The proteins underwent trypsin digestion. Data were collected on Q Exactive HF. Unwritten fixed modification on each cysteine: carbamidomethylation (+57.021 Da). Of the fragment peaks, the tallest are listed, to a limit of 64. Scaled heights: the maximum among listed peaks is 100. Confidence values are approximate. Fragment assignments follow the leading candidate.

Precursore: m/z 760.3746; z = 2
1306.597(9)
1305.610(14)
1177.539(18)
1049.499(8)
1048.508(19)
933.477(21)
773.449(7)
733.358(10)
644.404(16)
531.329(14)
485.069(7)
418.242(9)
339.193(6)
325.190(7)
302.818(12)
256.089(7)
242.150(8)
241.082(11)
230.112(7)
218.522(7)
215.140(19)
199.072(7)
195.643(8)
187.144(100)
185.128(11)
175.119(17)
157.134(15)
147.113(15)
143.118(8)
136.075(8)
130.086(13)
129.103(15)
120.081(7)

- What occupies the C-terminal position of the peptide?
  The residue is lysine (K).

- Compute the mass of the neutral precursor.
  1518.735 Da = 2 × (m/z − 1.00728).

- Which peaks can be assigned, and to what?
  y1 +K (147.113), y3 +RD (418.242), y4 +L (531.329), y5 +L (644.404), y6 +E (773.449), y7 +C (933.477), y8 +D (1048.508), y9 +E (1177.539), y10 +Q (1305.610), b2 +TL (215.140), y1-H2O (129.103), y1-NH3 (130.086), b3-H2O (325.190), a2 (187.144), internal LQ (242.150)

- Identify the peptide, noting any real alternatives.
  * TLQEDCELLRDK: 99%

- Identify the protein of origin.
  Pantothenate synthetase (panC, B4EUD2, Proteus mirabilis), residues 74 to 85.

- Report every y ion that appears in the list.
  y1, y3, y4, y5, y6, y7, y8, y9 and y10.